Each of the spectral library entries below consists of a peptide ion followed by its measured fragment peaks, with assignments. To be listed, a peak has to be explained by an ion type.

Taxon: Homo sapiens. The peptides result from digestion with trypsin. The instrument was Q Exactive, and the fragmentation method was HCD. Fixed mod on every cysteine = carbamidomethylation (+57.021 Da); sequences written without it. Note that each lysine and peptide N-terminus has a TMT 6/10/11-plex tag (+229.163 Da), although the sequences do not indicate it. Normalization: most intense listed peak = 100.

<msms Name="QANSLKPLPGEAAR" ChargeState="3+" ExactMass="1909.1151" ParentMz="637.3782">
<Mz>1100.6863 810.4461 655.9122 631.3759 630.3420 600.3094 583.2830 550.8441 543.3082 429.2658 426.1961 358.2285 355.1617 330.2337 317.1934 284.1240 230.1701 175.1189</Mz>
<intensity>6 52 14 4 14 18 13 56 13 5 5 22 6 13 7 6 100 35</intensity>
<label>"b6" "y8" "b8^2" "prec-H2O^3" "b4" "y6" "y6-NH3" "b6^2" "b3" "b2" "internal PGEAA" "b1" "internal PGEA" "a1" "y3" "internal PGE" "whole tag" "y1"</label>
</msms>
How sure: very high, 99%

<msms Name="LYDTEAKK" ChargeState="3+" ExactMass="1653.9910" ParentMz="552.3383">
<Mz>851.4344 656.8766 621.3442 575.3486 517.8340 506.3176 402.7886 376.2755 367.2693 343.2543 315.2593 230.1702 136.0758</Mz>
<intensity>7 12 18 7 20 6 8 40 3 22 11 100 9</intensity>
<label>"b5" "y7^2" "b3" "y6^2" "y5^2" "b2" "y3^2" "y1" "y2^2" "b1" "a1" "whole tag" "Y immonium"</label>
</msms>
How sure: very high, 99%

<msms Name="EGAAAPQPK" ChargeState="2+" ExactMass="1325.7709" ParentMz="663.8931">
<Mz>854.4631 826.4593 769.4749 698.4402 629.3450 601.3485 558.3076 530.3120 487.2698 473.3283 459.2747 416.2338 376.2750 359.2126 331.2176 230.1700 226.1182</Mz>
<intensity>21 5 5 39 54 6 52 13 36 100 12 18 13 13 4 68 4</intensity>
<label>"b7" "a7" "y5" "y4" "b5" "a5" "b4" "a4" "b3" "y2" "a3" "b2" "y1" "b1" "a1" "whole tag" "internal PQ"</label>
</msms>
How sure: very high, 99%